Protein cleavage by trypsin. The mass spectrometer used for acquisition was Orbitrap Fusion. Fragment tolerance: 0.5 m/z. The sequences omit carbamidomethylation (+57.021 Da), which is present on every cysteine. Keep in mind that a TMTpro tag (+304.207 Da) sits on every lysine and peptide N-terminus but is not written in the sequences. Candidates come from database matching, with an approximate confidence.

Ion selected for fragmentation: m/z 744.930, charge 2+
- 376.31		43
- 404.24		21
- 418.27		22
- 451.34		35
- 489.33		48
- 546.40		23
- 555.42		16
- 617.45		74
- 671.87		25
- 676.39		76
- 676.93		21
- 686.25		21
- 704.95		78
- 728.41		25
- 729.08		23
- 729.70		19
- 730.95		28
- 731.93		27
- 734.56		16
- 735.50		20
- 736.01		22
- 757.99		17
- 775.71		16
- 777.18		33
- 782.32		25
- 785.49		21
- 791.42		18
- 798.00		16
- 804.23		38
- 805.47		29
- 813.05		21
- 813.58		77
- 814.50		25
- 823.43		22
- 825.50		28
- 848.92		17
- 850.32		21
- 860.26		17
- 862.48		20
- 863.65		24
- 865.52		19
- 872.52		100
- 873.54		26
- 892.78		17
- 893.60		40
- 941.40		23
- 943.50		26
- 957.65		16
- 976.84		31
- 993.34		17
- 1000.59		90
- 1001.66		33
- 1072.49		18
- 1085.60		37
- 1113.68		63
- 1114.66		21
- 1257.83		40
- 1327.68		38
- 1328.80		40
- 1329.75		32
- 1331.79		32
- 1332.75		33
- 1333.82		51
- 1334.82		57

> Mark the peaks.
y6 = 676.39, y8 = 872.52, y9 = 943.50, y10 = 1000.59, y11 = 1113.68, b1 = 376.31, b2 = 489.33, b3 = 546.40, b4 = 617.45, b6 = 813.58, b10 = 1257.83, p-H2O++ = 736.01, b6 13C = 814.50, y8 13C = 873.54, y10 13C = 1001.66, y11 13C = 1114.66

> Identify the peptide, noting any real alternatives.
ALGAPVPAFEGR
Reliability: 99%

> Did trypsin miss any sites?
Missed sites: 0.